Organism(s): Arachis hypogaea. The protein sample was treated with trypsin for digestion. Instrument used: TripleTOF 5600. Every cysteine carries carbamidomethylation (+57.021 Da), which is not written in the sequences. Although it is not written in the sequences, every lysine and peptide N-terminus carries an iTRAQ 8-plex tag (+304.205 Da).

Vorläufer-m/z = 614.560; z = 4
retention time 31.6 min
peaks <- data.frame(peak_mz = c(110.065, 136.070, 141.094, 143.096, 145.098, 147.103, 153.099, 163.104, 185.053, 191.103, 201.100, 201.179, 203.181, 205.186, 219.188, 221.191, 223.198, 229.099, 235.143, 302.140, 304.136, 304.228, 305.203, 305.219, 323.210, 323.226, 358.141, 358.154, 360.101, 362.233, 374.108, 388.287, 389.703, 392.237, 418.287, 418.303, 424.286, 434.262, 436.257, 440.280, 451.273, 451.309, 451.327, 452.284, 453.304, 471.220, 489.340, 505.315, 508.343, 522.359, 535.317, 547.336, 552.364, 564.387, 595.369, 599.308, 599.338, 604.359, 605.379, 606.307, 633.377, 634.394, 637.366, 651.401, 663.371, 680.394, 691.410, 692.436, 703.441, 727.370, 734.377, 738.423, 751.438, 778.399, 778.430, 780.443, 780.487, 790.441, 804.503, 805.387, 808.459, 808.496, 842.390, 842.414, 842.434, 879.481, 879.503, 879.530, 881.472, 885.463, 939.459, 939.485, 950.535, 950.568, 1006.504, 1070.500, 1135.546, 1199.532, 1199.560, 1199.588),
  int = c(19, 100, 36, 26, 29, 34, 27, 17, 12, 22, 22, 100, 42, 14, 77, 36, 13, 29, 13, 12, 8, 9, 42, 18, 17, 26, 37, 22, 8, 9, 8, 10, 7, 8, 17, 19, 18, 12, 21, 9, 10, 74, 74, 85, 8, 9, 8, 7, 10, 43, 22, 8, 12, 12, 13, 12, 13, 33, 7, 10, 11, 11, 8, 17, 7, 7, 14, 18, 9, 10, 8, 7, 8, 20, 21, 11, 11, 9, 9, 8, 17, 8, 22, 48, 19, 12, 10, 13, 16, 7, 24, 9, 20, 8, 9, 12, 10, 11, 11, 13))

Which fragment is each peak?
451.327 y1 +K; 522.359 y2 +A; 651.401 y3 +E; 452.284 b1 +F; 599.308 b2 +M[Oxidation]; 727.370 b3 +Q; 842.414 b4 +D; 939.459 b5 +P; 1070.500 b6 +M; 1199.532 b7 +E; 633.377 y3-H2O; 535.317 b2-CH4SO; 1006.504 b6-CH4SO; 1135.546 b7-CH4SO; 424.286 a1

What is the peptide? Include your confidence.
FM[Oxidation]QDPMEIYVDDEAK
Reliability: 99%

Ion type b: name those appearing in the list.
b1, b2, b3, b4, b5, b6 and b7.

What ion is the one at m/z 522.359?
Ion: y2. m/z: 522.359. Corresponds to the last 2 residues (AK), charge 1+.